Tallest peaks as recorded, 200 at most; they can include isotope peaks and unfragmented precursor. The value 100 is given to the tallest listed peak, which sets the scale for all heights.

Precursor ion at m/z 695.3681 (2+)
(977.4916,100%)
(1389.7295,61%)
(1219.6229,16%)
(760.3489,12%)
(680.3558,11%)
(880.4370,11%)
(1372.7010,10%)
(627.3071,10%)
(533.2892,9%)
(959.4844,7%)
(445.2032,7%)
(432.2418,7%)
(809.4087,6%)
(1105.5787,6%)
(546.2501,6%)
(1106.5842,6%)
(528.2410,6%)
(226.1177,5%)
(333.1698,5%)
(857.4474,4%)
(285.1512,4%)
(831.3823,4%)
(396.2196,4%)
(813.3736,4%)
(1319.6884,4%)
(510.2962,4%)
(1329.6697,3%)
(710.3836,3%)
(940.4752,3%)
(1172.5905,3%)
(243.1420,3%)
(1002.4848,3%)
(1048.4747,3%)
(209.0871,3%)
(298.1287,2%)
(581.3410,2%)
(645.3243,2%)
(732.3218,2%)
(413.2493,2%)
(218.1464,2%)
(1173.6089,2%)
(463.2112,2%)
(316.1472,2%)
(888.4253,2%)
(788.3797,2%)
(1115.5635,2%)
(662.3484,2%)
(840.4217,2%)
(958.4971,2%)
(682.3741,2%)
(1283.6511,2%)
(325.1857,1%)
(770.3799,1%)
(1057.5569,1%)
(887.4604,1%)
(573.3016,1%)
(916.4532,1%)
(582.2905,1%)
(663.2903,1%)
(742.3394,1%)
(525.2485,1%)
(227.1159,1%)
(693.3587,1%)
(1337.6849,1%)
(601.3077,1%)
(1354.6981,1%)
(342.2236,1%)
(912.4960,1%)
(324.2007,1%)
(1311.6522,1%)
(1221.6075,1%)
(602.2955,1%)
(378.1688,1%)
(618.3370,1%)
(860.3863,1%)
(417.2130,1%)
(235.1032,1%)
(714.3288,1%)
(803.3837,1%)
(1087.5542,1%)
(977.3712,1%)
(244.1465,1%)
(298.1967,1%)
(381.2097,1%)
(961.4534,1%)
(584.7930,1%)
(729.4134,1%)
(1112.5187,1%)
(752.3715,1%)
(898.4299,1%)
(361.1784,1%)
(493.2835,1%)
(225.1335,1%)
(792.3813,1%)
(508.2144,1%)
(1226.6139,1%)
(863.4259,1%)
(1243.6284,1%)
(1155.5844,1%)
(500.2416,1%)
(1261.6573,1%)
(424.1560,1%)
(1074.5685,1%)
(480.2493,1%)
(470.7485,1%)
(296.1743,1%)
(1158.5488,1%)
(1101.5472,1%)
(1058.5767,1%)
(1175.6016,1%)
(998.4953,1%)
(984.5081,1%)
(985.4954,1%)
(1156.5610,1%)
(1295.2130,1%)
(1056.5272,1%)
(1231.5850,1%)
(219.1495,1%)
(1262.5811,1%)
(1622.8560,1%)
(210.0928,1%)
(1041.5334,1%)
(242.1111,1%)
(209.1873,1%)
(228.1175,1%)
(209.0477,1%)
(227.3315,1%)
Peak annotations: 218.1464: y(2), 333.1698: y(3), 432.2418: y(4), 533.2892: y(5), 680.3558: y(6), 809.4087: y(7), 880.4370: y(8), 977.4916: y(9), 1105.5787: y(10), 1219.6229: y(11), 285.1512: b(3), 413.2493: b(4), 510.2962: b(5), 581.3410: b(6), 710.3836: b(7), 857.4474: b(8), 958.4971: b(9), 1057.5569: b(10), 1172.5905: b(11), 1243.6284: b(12), 316.1472: y(3)-NH3, 662.3484: y(6)-H2O, 792.3813: y(7)-NH3, 863.4259: y(8)-NH3, 959.4844: y(9)-H2O, 480.2493: y(9)-H2O++, 1087.5542: y(10)-H2O, 601.3077: y(11)-H2O++, 396.2196: b(4)-NH3, 493.2835: b(5)-NH3, 693.3587: b(7)-NH3, 840.4217: b(8)-NH3, 940.4752: b(9)-H2O, 470.7485: b(9)-H2O++, 1155.5844: b(11)-NH3, 1226.6139: b(12)-NH3, 1389.7295: precursor, 243.1420: int(NK), 445.2032: int(PAEF), 546.2501: int(PAEFT), 645.3243: int(PAEFTV), 219.1495: y(2) isotope, 244.1465: int(NK) isotope, 1106.5842: y(10) isotope
Candidates:
1) AVNKPAEFTVDAK (0.99)
Chemical formula: C62H100N16O20 | Mass error: -6.0 ppm | Explained intensity: 71% | Bond coverage: 11 of 12 | Measured neutral mass: 1388.722 Da | Cleavage: one end was not made by the enzyme | Order not shown by the fragments: A1-V2

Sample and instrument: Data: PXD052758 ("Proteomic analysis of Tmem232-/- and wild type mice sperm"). The sample was taken from Mus musculus. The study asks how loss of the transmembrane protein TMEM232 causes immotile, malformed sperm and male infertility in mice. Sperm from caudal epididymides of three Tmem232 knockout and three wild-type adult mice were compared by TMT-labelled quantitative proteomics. Digestion protease: trypsin. Analysis was carried out on timsTOF Pro. Fragments with a clear isotope pattern were recalculated as singly charged ions.